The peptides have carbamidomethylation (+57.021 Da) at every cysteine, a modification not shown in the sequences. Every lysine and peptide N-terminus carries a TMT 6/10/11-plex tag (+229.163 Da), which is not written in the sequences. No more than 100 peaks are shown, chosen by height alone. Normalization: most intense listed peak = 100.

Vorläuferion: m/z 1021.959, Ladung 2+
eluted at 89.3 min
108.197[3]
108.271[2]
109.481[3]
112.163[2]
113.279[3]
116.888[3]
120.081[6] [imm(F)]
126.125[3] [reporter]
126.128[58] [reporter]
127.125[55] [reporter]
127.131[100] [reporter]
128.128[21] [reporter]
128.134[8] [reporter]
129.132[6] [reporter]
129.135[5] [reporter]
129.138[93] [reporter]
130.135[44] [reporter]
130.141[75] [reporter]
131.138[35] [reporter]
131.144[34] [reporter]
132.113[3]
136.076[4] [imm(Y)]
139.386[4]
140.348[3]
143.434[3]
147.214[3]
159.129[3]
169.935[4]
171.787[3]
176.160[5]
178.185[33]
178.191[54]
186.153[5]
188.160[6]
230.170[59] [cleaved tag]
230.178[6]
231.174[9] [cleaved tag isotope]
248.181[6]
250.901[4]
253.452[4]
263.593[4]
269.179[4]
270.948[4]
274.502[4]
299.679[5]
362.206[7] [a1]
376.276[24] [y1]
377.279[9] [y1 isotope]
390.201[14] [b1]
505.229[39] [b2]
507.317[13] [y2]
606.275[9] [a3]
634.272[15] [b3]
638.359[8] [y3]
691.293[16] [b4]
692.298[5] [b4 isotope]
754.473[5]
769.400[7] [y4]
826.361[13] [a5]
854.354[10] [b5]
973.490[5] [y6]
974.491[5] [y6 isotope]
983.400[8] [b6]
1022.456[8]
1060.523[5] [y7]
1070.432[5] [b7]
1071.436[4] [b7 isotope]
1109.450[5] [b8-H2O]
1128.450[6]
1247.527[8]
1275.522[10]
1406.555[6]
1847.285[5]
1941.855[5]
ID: CDEGYESGFMMMK [0.99]
Formula: C81[13C]8H137N17[15N]2O27S4; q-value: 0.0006; From protein: Fibrillin-1 (FBN1, P35555); Species: Homo sapiens; Order not shown by the fragments: G8-F9

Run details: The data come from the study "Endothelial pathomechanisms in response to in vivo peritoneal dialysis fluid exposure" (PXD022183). The sample derives from Homo sapiens. Protease for the digest: trypsin. Fragment spectra were generated by HCD and measured on Q Exactive.